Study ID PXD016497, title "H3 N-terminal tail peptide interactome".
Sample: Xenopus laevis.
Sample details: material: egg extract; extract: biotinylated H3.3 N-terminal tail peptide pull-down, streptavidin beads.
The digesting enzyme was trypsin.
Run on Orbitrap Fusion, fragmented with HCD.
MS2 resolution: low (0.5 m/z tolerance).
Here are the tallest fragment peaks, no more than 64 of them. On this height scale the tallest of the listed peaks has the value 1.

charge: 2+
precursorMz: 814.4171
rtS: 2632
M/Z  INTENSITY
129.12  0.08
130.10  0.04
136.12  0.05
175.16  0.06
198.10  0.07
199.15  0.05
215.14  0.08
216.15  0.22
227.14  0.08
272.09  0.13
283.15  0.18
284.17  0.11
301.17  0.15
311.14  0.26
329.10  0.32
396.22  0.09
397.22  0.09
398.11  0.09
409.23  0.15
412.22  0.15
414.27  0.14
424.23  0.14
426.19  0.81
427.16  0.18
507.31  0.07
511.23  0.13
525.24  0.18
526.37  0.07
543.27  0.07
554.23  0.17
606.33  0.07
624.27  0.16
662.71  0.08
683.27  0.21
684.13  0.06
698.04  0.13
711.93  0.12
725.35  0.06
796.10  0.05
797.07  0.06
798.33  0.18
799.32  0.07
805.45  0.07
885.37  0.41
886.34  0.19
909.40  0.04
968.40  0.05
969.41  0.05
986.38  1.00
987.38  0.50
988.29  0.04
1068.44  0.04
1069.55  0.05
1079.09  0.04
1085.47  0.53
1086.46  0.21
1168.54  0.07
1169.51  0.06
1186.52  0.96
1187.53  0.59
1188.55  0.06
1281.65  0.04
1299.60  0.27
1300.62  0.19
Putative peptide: GGTLLTVTSDEQPPGR
Match confidence: 0.99
Modifications: none
Mass error: -1.0 ppm
Order taken from the database: G1-T3, P13-G15
Fragment ions:
  175.16 y1 +R
  426.19 y4 +PPG
  554.23 y5 +Q
  683.27 y6 +E
  798.33 y7 +D
  885.37 y8 +S
  986.38 y9 +T
  1085.47 y10 +V
  1186.52 y11 +T
  216.15 b3 +GGT
  543.27 b6 +LLT
  215.14 y2-NH3
  409.23 y4-NH3
  968.40 y9-H2O
  1068.44 y10-NH3
  1168.54 y11-H2O
  698.04 y13-H2O++
  198.10 b3-H2O
  424.23 b5-H2O
  525.24 b6-H2O
  624.27 b7-H2O
  725.35 b8-H2O
  301.17 a4
  414.27 a5
  311.14 b4-H2O or y3-H2O
  329.10 y3 or b4
  1299.60 y12 or b13
  805.45 p-H2O++
  427.16 y4 M+1
  526.37 b6-H2O M+1
  684.13 y6 M+1
  799.32 y7 M+1
  886.34 y8 M+1
  987.38 y9 M+1
  1086.46 y10 M+1
  1187.53 y11 M+1